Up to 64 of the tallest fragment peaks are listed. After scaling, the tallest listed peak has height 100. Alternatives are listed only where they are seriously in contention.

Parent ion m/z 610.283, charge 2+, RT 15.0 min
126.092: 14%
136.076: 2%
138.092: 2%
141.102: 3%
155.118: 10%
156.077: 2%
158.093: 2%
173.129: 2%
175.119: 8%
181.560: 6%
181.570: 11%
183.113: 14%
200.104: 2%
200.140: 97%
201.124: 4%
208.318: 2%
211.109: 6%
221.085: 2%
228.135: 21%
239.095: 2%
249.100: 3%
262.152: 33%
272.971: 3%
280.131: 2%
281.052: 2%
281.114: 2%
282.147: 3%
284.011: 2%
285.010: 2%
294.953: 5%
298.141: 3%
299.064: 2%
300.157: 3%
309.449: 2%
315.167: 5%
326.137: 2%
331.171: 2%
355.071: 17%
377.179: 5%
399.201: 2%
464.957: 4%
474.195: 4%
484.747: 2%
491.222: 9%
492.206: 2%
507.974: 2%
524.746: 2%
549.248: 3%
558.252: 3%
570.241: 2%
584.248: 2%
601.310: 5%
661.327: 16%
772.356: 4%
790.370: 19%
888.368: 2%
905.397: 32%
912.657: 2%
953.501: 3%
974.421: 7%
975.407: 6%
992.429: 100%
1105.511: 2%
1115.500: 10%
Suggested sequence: NLSDEK[Acetyl]NDSR
Confidence: very strong, 99%
Lower-ranked matches: nothing close
Chemical formula: C47H78N16O22
Monoisotopic mass: 1218.5477 Da
Matched intensity: 76%
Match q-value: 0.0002
Neutral mass: 1218.551 Da
Order not shown by the fragments: none
Identified fragments: [(126.09, "Imm-K(ac)-NH3"), (158.09, "y1-NH3"), (173.13, "internal LS-CO"), (175.12, "y1"), (183.11, "internal LS-H2O"), (200.14, "a2"), (201.12, "internal LS"), (211.11, "b2-NH3"), (228.14, "b2"), (262.15, "y2"), (282.15, "internal EK[Acetyl]-H2O"), (298.14, "b3-NH3"), (300.16, "internal EK[Acetyl]"), (315.17, "b3"), (331.17, "y5 2+"), (377.18, "y3"), (474.20, "y4-NH3"), (491.22, "y4"), (661.33, "y5"), (772.36, "y6-H2O"), (790.37, "y6"), (888.37, "y7-NH3"), (905.40, "y7"), (974.42, "y8-H2O"), (975.41, "y8-NH3"), (992.43, "y8"), (1105.51, "y9")]

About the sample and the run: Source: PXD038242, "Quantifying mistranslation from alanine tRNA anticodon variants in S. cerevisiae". This sample is of Saccharomyces cerevisiae origin. The sample: material: cells; medium: medium lacking leucine and uracil. The protease used was trypsin. How were the spectra acquired? On Orbitrap Eclipse, using HCD.